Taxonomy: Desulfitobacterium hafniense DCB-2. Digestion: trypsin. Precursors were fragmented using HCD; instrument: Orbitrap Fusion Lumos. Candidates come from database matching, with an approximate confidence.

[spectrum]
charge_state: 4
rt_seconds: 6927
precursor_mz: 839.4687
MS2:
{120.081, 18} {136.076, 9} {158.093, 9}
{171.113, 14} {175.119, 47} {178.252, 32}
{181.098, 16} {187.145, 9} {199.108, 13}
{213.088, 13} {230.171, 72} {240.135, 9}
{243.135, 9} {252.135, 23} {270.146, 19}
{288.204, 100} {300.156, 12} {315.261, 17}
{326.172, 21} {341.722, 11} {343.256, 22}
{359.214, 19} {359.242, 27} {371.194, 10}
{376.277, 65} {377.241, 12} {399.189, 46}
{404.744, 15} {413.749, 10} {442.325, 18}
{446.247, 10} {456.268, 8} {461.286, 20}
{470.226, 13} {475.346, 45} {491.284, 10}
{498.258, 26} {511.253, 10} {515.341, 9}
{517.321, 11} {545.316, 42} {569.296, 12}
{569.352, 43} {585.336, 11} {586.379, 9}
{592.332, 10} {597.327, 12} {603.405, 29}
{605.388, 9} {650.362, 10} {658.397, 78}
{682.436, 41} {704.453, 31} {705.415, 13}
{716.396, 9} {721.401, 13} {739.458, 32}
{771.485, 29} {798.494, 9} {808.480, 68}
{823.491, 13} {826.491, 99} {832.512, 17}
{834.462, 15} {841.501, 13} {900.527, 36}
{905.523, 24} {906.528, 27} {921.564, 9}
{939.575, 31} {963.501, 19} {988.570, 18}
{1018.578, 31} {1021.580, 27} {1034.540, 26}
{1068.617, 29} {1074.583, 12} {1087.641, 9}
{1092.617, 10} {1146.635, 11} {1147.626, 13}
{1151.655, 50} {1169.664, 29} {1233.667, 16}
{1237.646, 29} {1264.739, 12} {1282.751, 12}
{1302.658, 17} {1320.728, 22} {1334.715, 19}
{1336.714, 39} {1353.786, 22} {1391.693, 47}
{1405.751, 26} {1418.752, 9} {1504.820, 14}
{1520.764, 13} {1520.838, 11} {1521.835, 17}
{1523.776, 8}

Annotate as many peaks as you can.
* 376.277 = y1 +K[TMT6plex]
* 475.346 = y2 +V
* 603.405 = y3 +Q
* 704.453 = y4 +T
* 832.512 = y5 +Q
* 1018.578 = y7 +GE
* 1146.635 = y8 +Q
* 1233.667 = y9 +S
* 1334.715 = y10 +T
* 1405.751 = y11 +A
* 1504.820 = y12 +V
* 359.214 = b1 +[TMT6plex]-E
* 456.268 = b2 +P
* 569.352 = b3 +L
* 682.436 = b4 +L
* 739.458 = b5 +G
* 826.491 = b6 +S
* 939.575 = b7 +I
* 1068.617 = b8 +E
* 1169.664 = b9 +T
* 1282.751 = b10 +I
* 1353.786 = b11 +A
* 586.379 = y3-NH3
* 808.480 = b6-H2O
* 921.564 = b7-H2O
* 1151.655 = b9-H2O
* 1264.739 = b10-H2O
* 798.494 = a6
* 252.135 = internal-APT-H2O
* 270.146 = internal-APT
* 300.156 = internal-AEV
* 399.189 = internal-PTAE
* 498.258 = internal-PTAEV
* 597.327 = internal-PTAEVV
* 230.171 = whole tag

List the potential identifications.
{"[TMT6plex]-EPLLGSIETIAPTAEVVATSQGEQTQVK[TMT6plex]": "firm"}

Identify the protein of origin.
Efflux transporter, RND family, MFP subunit (Dhaf_1550, B8FP75), residues 280 to 307.

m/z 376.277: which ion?
The ion y1 gives the peak at m/z 376.277; it corresponds to the last residue (K), charge 1+.

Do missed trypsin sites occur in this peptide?
No, none.

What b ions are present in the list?
b1, b2, b3, b4, b5, b6, b7, b8, b9, b10 and b11.